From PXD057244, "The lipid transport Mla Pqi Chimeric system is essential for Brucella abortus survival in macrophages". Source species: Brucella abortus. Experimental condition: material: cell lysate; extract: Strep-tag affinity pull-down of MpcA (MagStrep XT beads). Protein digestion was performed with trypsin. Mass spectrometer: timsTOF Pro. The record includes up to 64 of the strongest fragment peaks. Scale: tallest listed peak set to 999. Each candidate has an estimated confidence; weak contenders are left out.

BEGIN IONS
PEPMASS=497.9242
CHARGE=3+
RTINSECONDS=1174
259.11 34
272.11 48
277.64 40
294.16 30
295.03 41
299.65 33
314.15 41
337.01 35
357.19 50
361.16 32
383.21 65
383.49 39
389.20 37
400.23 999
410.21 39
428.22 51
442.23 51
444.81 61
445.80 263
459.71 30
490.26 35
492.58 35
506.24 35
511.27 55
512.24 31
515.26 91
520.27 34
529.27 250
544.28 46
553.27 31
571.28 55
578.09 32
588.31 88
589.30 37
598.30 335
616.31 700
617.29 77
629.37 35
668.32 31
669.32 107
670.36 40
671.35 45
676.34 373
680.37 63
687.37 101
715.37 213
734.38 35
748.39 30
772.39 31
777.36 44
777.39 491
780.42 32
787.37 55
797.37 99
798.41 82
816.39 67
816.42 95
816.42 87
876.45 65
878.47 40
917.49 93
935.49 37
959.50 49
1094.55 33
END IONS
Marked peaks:
y4 400.23
b6 616.31
y7 777.39
y6 676.34
b6-H2O 598.30
y5 529.27
b7 715.37
a7 687.37
b5 515.26
a6 588.31
b8 816.42
b8-H2O 798.41
y4-NH3 383.21
y8 876.45
y5-H2O 511.27
b3 357.19
y9-H2O 959.50
b4-H2O 410.21
y7^2 389.20
b6-H2O^2 299.65
y5-NH3 512.24
y13^2 668.32
Suggested sequence: RAEASTVTFEPGAR
Confidence: 0.99
Molecular formula: C63H102N20O22
Precursor error: +2.0 ppm
Matched intensity: 66%
Backbone bonds with an ion: 8 of 13
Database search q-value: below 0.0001
Source protein: Cupin type-2 domain-containing protein (BruAb2_0756, Q577M6)
Position in protein: 37-50
Protein's organism: Brucella abortus
Order not shown by the fragments: A2-E3, A4-S5, P11-R14